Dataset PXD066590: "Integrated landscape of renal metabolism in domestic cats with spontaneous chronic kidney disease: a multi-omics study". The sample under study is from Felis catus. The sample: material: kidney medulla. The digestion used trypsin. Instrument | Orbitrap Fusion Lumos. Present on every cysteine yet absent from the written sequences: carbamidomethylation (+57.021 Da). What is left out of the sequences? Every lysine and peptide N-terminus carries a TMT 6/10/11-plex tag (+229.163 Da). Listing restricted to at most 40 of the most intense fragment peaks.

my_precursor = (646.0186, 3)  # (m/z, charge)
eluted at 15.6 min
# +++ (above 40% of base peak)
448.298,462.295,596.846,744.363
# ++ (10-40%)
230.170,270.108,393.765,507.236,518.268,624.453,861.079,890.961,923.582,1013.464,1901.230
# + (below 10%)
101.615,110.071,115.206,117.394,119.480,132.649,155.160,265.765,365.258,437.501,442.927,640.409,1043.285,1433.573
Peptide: KAAGHPGDPESQQR
Estimated probability: 90%
PTMs: only the fixed ones | Theoretical neutral mass: 1935.0328 Da | Error: +0.6 ppm | Share of listed intensity explained: 63% | Backbone bonds with an ion: 5 of 13 | Taxon: Felis catus
Interpreted peaks: 744.363 = y6, 596.846 = b8^2, 462.295 = b5^2, 1013.464 = y9, 507.236 = y9^2, 393.765 = b4^2, 230.170 = whole tag, 923.582 = b5, 518.268 = y4, 270.108 = internal-PGD, 365.258 = b3^2, 110.071 = immonium H